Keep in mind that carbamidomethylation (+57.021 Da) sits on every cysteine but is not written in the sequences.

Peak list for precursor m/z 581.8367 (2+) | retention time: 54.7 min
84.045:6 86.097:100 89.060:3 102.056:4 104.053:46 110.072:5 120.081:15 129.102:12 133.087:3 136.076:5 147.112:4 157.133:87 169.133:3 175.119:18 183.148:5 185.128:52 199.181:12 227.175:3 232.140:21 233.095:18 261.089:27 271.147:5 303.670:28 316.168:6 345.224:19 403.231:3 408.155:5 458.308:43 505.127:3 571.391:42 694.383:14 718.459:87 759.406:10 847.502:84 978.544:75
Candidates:
1) ALMEFLLLGR (99%)
Molecular formula: C54H91N13O13S
Calculated monoisotopic mass: 1161.6580 Da
Share of listed intensity explained: 88%
Bond coverage: 8 of 9
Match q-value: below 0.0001
Observed mass: 1161.659 Da
Assigned peaks: 84.045 -> imm. E-H2O, 86.097 -> imm. L/I, 102.056 -> imm. E, 104.053 -> imm. M, 120.081 -> imm. F, 157.133 -> a2, 175.119 -> y1, 185.128 -> b2, 199.181 -> internal LL-CO, 227.175 -> internal LL, 232.140 -> y2, 233.095 -> internal ME-CO, 261.089 -> internal ME, 316.168 -> b3, 345.224 -> y3, 408.155 -> internal MEF, 458.308 -> y4, 571.391 -> y5, 718.459 -> y6, 847.502 -> y7, 978.544 -> y8

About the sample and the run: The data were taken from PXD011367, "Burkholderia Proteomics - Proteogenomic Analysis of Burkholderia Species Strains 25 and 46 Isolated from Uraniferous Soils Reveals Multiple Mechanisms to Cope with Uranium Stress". The analysed material came from Burkholderia sp. H5.7(2011). The sample: strain: SRS-46; genome: SAMN08567954; material: cells; treatment: uranyl nitrate; dose: 1000 µM uranium; time: 1 day; medium: 4 M medium with 0.04% yeast extract. Digestion enzyme: trypsin. Mass spectrometer: Q Exactive.